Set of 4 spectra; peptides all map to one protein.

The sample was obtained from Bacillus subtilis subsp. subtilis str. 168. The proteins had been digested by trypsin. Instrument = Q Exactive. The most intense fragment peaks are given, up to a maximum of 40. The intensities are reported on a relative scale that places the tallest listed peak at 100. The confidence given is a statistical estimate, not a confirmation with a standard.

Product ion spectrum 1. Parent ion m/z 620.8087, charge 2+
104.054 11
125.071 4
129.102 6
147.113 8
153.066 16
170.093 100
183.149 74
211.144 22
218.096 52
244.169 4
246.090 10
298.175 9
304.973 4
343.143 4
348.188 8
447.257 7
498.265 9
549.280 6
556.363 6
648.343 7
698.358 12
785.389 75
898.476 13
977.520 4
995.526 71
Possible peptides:
- NMPISGGHVGGSK [99%]
Peak annotations:
104.054 11 immonium M
125.071 4 n/a
129.102 6 y1-H2O
147.113 8 y1
153.066 16 n/a
170.093 100 n/a
183.149 74 internal PI-CO
211.144 22 internal PI
218.096 52 a2
244.169 4 n/a
246.090 10 b2
298.175 9 internal PIS
304.973 4 n/a
343.143 4 b3
348.188 8 y4
447.257 7 y5
498.265 9 y11²⁺
549.280 6 internal PISGGH
556.363 6 n/a
648.343 7 n/a
698.358 12 y8
785.389 75 y9
898.476 13 y10
977.520 4 y11-H2O
995.526 71 y11

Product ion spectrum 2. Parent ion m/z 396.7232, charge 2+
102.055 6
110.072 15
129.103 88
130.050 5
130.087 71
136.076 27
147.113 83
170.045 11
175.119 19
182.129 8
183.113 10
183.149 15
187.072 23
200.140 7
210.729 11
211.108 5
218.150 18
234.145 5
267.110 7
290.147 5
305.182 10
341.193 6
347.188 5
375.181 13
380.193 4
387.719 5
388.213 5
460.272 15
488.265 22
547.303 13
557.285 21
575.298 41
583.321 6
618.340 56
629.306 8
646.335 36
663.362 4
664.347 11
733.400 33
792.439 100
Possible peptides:
- RSMLSAK [98%]
Peak annotations:
102.055 6 n/a
110.072 15 n/a
129.103 88 y1-H2O
130.050 5 n/a
130.087 71 y1-NH3
136.076 27 n/a
147.113 83 y1
170.045 11 n/a
175.119 19 n/a
182.129 8 n/a
183.113 10 n/a
183.149 15 n/a
187.072 23 n/a
200.140 7 y2-H2O
210.729 11 n/a
211.108 5 n/a
218.150 18 y2
234.145 5 n/a
267.110 7 n/a
290.147 5 n/a
305.182 10 y3
341.193 6 n/a
347.188 5 a3
375.181 13 b3
380.193 4 n/a
387.719 5 p-H2O²⁺
388.213 5 p-NH3²⁺
460.272 15 a4
488.265 22 b4
547.303 13 a5
557.285 21 b5-H2O
575.298 41 b5
583.321 6 n/a
618.340 56 a6
629.306 8 b6-NH3
646.335 36 b6
663.362 4 n/a
664.347 11 n/a
733.400 33 n/a
792.439 100 p

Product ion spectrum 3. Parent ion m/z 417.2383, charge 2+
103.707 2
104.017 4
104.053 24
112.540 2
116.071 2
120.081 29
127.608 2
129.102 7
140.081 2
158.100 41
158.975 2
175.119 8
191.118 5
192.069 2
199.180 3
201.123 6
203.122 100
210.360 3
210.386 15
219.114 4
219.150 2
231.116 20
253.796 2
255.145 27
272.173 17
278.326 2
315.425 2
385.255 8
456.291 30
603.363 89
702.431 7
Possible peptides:
- MVFAIPR [99%]
Peak annotations:
103.707 2 n/a
104.017 4 n/a
104.053 24 immonium M
112.540 2 n/a
116.071 2 n/a
120.081 29 immonium F
127.608 2 n/a
129.102 7 n/a
140.081 2 n/a
158.100 41 n/a
158.975 2 n/a
175.119 8 y1
191.118 5 internal FA-CO
192.069 2 n/a
199.180 3 n/a
201.123 6 n/a
203.122 100 a2
210.360 3 n/a
210.386 15 n/a
219.114 4 internal FA
219.150 2 n/a
231.116 20 b2
253.796 2 n/a
255.145 27 y2-NH3
272.173 17 y2
278.326 2 n/a
315.425 2 n/a
385.255 8 y3
456.291 30 y4
603.363 89 y5
702.431 7 y6

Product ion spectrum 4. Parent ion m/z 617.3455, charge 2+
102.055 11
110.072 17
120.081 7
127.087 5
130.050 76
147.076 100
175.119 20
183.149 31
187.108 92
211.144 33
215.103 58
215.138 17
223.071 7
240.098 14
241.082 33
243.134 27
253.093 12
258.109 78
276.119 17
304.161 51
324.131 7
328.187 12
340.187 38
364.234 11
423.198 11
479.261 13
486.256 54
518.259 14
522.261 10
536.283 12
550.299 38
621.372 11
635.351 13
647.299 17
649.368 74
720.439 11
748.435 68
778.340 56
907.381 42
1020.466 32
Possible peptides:
- LLHDAVVPLEQ [99%]
Peak annotations:
102.055 11 immonium E
110.072 17 immonium H
120.081 7 n/a
127.087 5 n/a
130.050 76 y1-NH3
147.076 100 y1
175.119 20 n/a
183.149 31 internal PL-CO
187.108 92 n/a
211.144 33 internal PL
215.103 58 n/a
215.138 17 internal LE-CO
223.071 7 n/a
240.098 14 n/a
241.082 33 n/a
243.134 27 internal LE
253.093 12 internal HD
258.109 78 y2-H2O
276.119 17 y2
304.161 51 n/a
324.131 7 internal HDA
328.187 12 n/a
340.187 38 internal PLE
364.234 11 b3
423.198 11 internal HDAV
479.261 13 b4
486.256 54 y4
518.259 14 n/a
522.261 10 n/a
536.283 12 n/a
550.299 38 b5
621.372 11 a6
635.351 13 n/a
647.299 17 n/a
649.368 74 b6
720.439 11 a7
748.435 68 b7
778.340 56 n/a
907.381 42 n/a
1020.466 32 n/a

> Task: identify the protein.
Aerobic glycerol-3-phosphate dehydrogenase (glpD, P18158).

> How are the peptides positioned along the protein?
RSMLSAK (140-146), MVFAIPR (281-287), NMPISGGHVGGSK (410-422), LLHDAVVPLEQ (545-555).

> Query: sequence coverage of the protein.
7%, that is 38 of 555 residues.